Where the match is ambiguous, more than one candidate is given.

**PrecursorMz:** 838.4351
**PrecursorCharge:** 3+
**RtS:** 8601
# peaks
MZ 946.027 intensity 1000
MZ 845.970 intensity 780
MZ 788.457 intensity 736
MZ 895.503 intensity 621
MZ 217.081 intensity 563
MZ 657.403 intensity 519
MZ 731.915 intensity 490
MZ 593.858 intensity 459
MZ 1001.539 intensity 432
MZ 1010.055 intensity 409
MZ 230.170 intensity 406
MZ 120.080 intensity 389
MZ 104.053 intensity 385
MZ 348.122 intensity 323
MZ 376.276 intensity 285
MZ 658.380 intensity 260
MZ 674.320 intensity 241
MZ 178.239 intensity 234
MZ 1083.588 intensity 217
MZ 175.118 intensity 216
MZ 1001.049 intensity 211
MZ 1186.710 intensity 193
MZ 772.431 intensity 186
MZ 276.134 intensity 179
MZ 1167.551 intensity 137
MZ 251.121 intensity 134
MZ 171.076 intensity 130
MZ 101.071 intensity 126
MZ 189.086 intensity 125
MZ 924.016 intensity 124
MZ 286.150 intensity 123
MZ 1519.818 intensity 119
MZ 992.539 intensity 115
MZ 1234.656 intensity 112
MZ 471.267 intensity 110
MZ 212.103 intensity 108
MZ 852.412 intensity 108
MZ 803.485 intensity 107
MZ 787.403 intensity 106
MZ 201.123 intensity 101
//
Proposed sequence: TDMFQTVDLFEGK(tmt)DLAAVQR, 0.99
Mods: a TMT 6/10/11-plex tag on K13
Share of listed intensity explained: 81%
From protein: Transgelin (TAGLN, A0ABI8ADB1)
Residues: 138-157
Observed mass: 2512.283 Da
Order taken from the database: T1-D2, G12-K13, L15-Q19
Peaks accounted for: imm Q = 101.071, imm M = 104.053, imm F = 120.080, y1+ = 175.118, a2+ = 189.086, internal TV = 201.123, b2+ = 217.081, tag ion = 230.170, internal FQ = 276.134, y2-NH3+ = 286.150, b3+ = 348.122, y9++ = 593.858, y6+ = 657.403, y10++ = 658.380, y11++ = 731.915, y7+ = 772.431, y12++ = 788.457, y13++ = 845.970, y14++ = 895.503, y15++ = 946.027, y16-H2O++ = 1001.049, y16-NH3++ = 1001.539, y16++ = 1010.055, y17++ = 1083.588, y9+ = 1186.710

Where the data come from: The sample is from Felis catus. Recorded for this sample: material: kidney medulla. The digesting enzyme was trypsin. What were the spectra measured on? Orbitrap Fusion Lumos.